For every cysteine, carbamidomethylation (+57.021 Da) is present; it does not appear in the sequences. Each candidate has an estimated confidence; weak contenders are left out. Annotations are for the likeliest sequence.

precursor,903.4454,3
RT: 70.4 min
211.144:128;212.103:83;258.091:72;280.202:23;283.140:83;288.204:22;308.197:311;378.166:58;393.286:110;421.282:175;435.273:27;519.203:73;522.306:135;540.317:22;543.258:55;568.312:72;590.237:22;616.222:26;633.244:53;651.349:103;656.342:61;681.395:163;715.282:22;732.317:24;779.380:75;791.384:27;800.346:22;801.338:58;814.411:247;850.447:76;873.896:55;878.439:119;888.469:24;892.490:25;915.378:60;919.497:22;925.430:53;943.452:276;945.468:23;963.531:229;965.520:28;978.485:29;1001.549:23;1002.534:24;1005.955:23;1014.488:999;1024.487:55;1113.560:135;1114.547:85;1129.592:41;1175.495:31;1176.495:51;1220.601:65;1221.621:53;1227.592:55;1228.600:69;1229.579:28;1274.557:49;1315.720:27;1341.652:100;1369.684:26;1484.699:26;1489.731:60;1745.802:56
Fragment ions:
288.204  y(2) +LR
435.273  y(3) +F
522.306  y(4) +S
651.349  y(5) +E
814.411  y(6) +Y
943.452  y(7) +E
1014.488  y(8) +A
1113.560  y(9) +V
1227.592  y(10) +N
1341.652  y(11) +N
1745.802  y(14) +PCF
211.144  b(2) +LP
308.197  b(3) +P
421.282  b(4) +I
681.395  b(6) +PY
892.490  b(8) +PN
963.531  b(9) +A
1220.601  b(11) +PC
925.430  y(7)-H2O
1005.955  y(17)-NH3^2+
280.202  a(3)
393.286  a(4)
212.103  int. PN
258.091  int. PC
283.140  int. PNA
519.203  int. PCFN
543.258  int. PYPNA
568.312  int. PPIPY
633.244  int. PCFNN
732.317  int. PCFNNV
1228.600  y(10) isotope
Best candidate: LPPIPYPNAPCFNNVAEYESFLR
Estimated probability: 99%
Mods: only the fixed ones; Elemental formula: C126H182N30O35S; Precursor mass error: +1.4 ppm; Intensity explained: 74%; Backbone bonds with an ion: 17 of 22; Protein match: U7 snRNA-associated Sm-like protein LSm11 (LSM11, P83369); Taxon: Homo sapiens; Order taken from the database: L1-P2, P5-Y6, P7-N8, P10-C11, L22-R23

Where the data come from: The sample is from Homo sapiens. The sample was digested using trypsin. Instrument: Q Exactive HF, HCD.